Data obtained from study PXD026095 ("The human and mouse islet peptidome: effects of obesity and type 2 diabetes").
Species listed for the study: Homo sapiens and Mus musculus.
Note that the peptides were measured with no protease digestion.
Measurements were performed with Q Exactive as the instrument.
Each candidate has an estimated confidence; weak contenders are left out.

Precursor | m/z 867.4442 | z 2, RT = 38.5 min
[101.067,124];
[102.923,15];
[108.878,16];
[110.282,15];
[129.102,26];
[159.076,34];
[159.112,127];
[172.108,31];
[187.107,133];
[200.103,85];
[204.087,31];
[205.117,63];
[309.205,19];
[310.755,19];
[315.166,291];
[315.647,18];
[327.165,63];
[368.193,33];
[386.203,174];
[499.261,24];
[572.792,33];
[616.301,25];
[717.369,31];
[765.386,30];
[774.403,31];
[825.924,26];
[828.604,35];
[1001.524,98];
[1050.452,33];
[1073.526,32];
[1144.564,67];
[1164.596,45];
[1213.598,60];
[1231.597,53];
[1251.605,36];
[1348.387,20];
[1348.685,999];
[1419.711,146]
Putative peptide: SVQAPSYGARPVSSAASV, 90%
Chemical formula: C74H120N22O26
Backbone bonds with an ion: 7 of 17
Precursor neutral mass: 1732.874 Da
Assigned peaks: 205.117 [y2], 717.369 [y8], 1001.524 [y11], 1164.596 [y12], 1348.685 [y14], 1419.711 [y15], 187.107 [b2], 315.166 [b3], 386.203 [b4], 765.386 [b16 2+], 368.193 [b4-H2O], 159.112 [a2], 159.076 [int SA], 172.108 [int QA-CO], 200.103 [int QA]